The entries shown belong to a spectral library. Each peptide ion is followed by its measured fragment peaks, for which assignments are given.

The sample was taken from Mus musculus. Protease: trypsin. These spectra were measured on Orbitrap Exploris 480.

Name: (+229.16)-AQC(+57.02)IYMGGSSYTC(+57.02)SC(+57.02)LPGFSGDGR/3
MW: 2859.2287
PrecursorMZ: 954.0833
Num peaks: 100
110.0712 428
133.0429 81 C(cam) immonium
136.0757 599 Y immonium
138.0549 143
141.1024 39
155.0816 70
175.1192 197 y1
188.1600 59
230.1704 548 tag ion
232.1405 318 y2
239.1537 238
248.1806 270
251.2478 679
253.0934 68
255.2614 946
257.2542 748
261.2682 766
286.1509 74
292.1302 45 int GFS
301.2078 46 b1
303.1777 496
304.1671 69
315.1769 66
376.2758 65
393.2328 42
404.1876 42 y4
408.2738 98
423.1972 81
429.2671 56 b2
489.2426 155
491.2203 107 y5
521.2930 66
522.2769 90
522.6295 53
527.2592 48
530.3486 46
546.3087 53
589.2992 270 b3
592.8765 50
621.3477 79
661.3975 62
668.3867 78
669.6977 46
670.0231 144
670.3447 60
674.3878 176 a4
695.3073 132 y7
702.3823 487 b4
717.3605 53
725.4093 41
726.4044 83
731.4251 59
774.3570 45 y8-H2O
775.3252 69
792.3639 999 y8
815.5459 76
818.9556 49
837.4497 56 a5
838.4755 41
839.4934 59
847.4910 46
848.4796 94
849.4713 52
865.4427 731 b5
905.4470 127 y9
927.4844 39
928.4614 63
968.4887 42 a6
979.5134 105
996.4874 316 b6
1000.4908 48
1004.5378 99
1038.5802 66
1040.0488 60
1053.5078 152 b7
1065.4606 71
1066.4882 45
1110.5249 133 b8
1113.5879 44
1152.5090 102 y11
1153.5293 68
1184.7422 41
1197.5663 146 b9
1221.3081 45
1266.5920 73 b10-H2O
1284.5940 136 b10
1289.6884 74
1312.5454 68 y12
1413.6071 53 y13
1419.7094 42
1419.7360 65
1436.8320 157
1565.8541 140
1575.8733 110
1576.8763 227
1764.9590 121
1893.0183 98
1990.0291 109
2078.0962 196
2160.1201 193
Estimated confidence: near certain, 99%

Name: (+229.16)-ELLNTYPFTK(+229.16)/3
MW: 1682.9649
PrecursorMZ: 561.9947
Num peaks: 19
117.2071 90
120.0814 116 F immonium
136.0760 893 Y immonium
217.1323 163
230.1707 180 tag ion
253.2420 351
255.2613 380
259.2744 294
261.2690 318
303.6693 107
359.2131 184 b1
376.2773 453 y1
472.2953 350 b2
477.2446 142
477.3227 448 y2
585.3819 456 b3
624.3963 234 y3
699.4188 999 b4
721.4493 766 y4
Estimated confidence: near certain, 99%

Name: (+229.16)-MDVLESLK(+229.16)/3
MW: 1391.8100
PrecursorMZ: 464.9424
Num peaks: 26
120.0809 85
136.0780 31
173.1288 72
181.0620 29
230.1704 215 tag ion
248.1818 75
251.2479 273
255.2614 307
259.2754 283
261.2687 493
274.1588 43
361.7035 63
376.2752 693 y1
428.2380 38
489.3614 137 y2
547.3073 718 a3
575.3035 999 b3
576.3990 220 y3
577.3904 56
660.3960 215 a4
687.4162 105 y4-H2O
688.3854 231 b4
705.4350 142 y4
754.9896 52
817.4379 121 b5
886.4610 56 b6-H2O
Estimated confidence: very likely, 95%

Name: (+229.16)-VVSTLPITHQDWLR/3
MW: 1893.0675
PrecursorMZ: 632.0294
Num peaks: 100
110.0713 299 H immonium
112.0869 20 R-NH3 immonium
116.0709 26
122.0714 39
136.0755 23
143.1180 42
150.0664 17
155.0933 21
158.0924 40 y1-NH3
167.1547 21
171.1130 35
175.1190 198 y1
181.1089 32
183.1492 171 int LP-CO
192.0767 18
193.1088 44
195.1494 90
209.1040 52
211.1443 82 int LP
221.1040 23
230.1705 145 tag ion
248.1811 33
251.2477 125
255.2619 100
259.2756 95
261.2685 97
271.1763 37 y2-NH3
282.1814 29
288.2032 45 y2
290.6880 28
299.2020 15
299.6941 21
300.1626 19
301.2437 90 a1
311.2193 17
317.1754 52
329.2386 240 b1
349.1636 15
356.2354 19
381.1520 40 int HQD
393.1522 27
400.3120 18 a2
413.7674 16
428.3066 213 b2
434.2175 16
452.1912 24
457.2568 18 y3-NH3
464.1869 29
474.2817 189 y3
486.2781 32
497.3287 157 b3-H2O
515.3396 361 b3
525.7762 16 y8-H2O++
531.2397 32
551.2397 18
554.3467 29
570.3809 27
572.3643 116
579.2290 26
580.3684 27
586.3763 18
588.3914 164 a4
589.2939 33
590.3145 18
598.3764 522 b4-H2O
601.3089 38
615.3873 25
616.3873 999 b4
622.2740 28
650.2698 20
662.3270 28
674.3174 39
685.4489 65
687.4140 46
700.3492 56
701.4786 137
711.4612 211 b5-H2O
717.3663 125 y5
729.4789 798
751.3472 16
763.3563 28
801.5012 21
826.5208 21 b6
832.4031 20
848.4190 19
849.4101 41
854.4249 53 y6
866.4254 444
920.4418 35
925.4630 161
937.4641 450 y7-H2O
939.6037 68 b7
963.5623 18
1010.6473 80
1050.5515 142 y8-H2O
1064.5403 28
1135.6100 34
1147.6034 357 y9-H2O
1390.7828 59
1437.8319 19
Estimated confidence: near certain, 99%

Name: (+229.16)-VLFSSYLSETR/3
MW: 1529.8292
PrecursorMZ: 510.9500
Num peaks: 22
120.0813 332 F immonium
124.4600 111
136.0758 999 Y immonium
153.3845 104
175.1185 107 y1
195.2482 110
230.1696 118 tag ion
251.2481 162
253.2405 151
261.2693 256
276.1670 353 y2
301.2444 119 a1
321.9434 134
329.2404 379 b1
406.0309 154
442.3242 647 b2
492.2445 604 y4
589.3878 288 b3
605.3245 324 y5
658.4171 225 b4-H2O
745.4457 297 b5-H2O
1196.0464 191
Estimated confidence: near certain, 99%

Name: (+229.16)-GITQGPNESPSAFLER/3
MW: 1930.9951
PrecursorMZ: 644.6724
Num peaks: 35
120.0814 111 F immonium
155.0817 133 int GP
167.0816 149 int SP-H2O
175.1186 231 y1
185.0937 130 int SP
212.1039 145 int PN
216.9155 105
230.1706 232 tag ion
248.1802 185
251.2479 276
255.2616 323
256.1283 94 int PSA
259.2756 375
261.2694 421
269.1273 119 int GPN
287.1910 210 b1
372.2820 190 a2
400.2781 403 b2
458.2784 128
473.3284 171 a3
483.3132 284 b3-H2O
501.3264 475 b3
564.3220 140 y4
601.3824 145
629.3848 529 b4
635.3439 152 y5
669.3805 197 b5-NH3
685.4423 172
686.4036 725 b5
722.3861 317 y6
780.4535 144
819.4413 999 y7
820.4341 180
906.4712 238 y8
1035.5105 190 y9
Estimated confidence: near certain, 99%